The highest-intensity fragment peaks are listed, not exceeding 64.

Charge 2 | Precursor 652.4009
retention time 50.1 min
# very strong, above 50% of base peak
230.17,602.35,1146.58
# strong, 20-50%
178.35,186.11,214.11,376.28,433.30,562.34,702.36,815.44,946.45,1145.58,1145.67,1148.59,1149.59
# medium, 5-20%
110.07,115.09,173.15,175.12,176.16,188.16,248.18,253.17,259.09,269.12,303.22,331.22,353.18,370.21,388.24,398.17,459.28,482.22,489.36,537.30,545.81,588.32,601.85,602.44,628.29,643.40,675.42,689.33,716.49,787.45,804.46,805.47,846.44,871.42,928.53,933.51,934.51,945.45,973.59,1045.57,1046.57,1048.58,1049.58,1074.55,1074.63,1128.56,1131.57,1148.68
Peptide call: [TMT6plex]-TGAENLLK[TMT6plex] - 99%
Modified residues: a TMT 6/10/11-plex tag on the N-terminus and a TMT 6/10/11-plex tag on K8; Elemental formula: C52[13C]8H104N12[15N]2O17; Mass error: -3.1 ppm; Intensity explained: 28%; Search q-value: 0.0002
Peak labels: 230.17 cleaved tag, 303.22 a1, 331.22 b1, 376.28 y1, 388.24 b2, 459.28 b3, 489.36 y2, 588.32 b4, 602.44 y3, 643.40 precursor-H2O++, 702.36 b5, 716.49 y4, 787.45 a6, 815.44 b6, 928.53 b7, 973.59 y7

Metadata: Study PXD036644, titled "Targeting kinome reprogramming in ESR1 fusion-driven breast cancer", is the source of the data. The study's record names Homo sapiens and Mus musculus. The sample: material: patient-derived xenograft tumor; clinical group: ER-positive breast cancer; fraction: 04. The sample was digested using trypsin. Instrument: LTQ Orbitrap (fragmentation by HCD).